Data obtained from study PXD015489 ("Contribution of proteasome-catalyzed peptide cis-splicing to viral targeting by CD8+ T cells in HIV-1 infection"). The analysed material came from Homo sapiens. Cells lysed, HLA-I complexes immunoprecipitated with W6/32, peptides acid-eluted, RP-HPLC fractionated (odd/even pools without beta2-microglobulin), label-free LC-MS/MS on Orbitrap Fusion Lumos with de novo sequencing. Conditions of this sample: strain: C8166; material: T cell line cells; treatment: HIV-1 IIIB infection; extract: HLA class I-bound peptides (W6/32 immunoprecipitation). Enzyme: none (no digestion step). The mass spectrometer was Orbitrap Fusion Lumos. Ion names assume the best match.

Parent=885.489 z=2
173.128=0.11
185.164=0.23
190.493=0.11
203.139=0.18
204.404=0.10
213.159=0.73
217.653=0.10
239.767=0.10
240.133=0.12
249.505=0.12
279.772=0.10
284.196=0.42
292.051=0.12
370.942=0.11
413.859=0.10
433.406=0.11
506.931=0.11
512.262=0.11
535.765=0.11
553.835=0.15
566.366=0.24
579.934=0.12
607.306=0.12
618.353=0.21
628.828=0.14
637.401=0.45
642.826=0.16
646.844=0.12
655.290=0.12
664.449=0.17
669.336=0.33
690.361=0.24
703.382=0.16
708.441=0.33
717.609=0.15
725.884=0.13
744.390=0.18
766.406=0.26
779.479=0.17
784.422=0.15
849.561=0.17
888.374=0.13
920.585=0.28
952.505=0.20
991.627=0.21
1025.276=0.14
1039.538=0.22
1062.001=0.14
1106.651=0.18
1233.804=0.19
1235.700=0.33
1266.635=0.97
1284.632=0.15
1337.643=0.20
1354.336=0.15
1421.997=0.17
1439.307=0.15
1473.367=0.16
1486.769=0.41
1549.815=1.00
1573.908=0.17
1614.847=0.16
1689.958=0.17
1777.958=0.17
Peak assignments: 203.139 y2 | 1486.769 y16 | 213.159 b2 | 284.196 b3 | 566.366 b6 | 849.561 b9 | 920.585 b10 | 991.627 b11 | 1106.651 b12 | 553.835 b12²⁺ | 1235.700 b13 | 618.353 b13²⁺ | 784.422 b17²⁺ | 703.382 b15-H2O²⁺ | 1549.815 b17-H2O | 185.164 a2
Leading candidate: IVAPGKGILAADESTGSIA - near certain
Modifications: none
Chemical formula: C77H132N20O27
Calculated mass: 1768.9571 Da
Bond coverage: 9 of 18
From protein: Fructose-bisphosphate aldolase A (ALDOA, P04075)
Position in protein: 23-41
Observed mass: 1768.963 Da
Residues the ladder does not order: I1-V2, P4-K6, G7-L9, S14-S17, I18-A19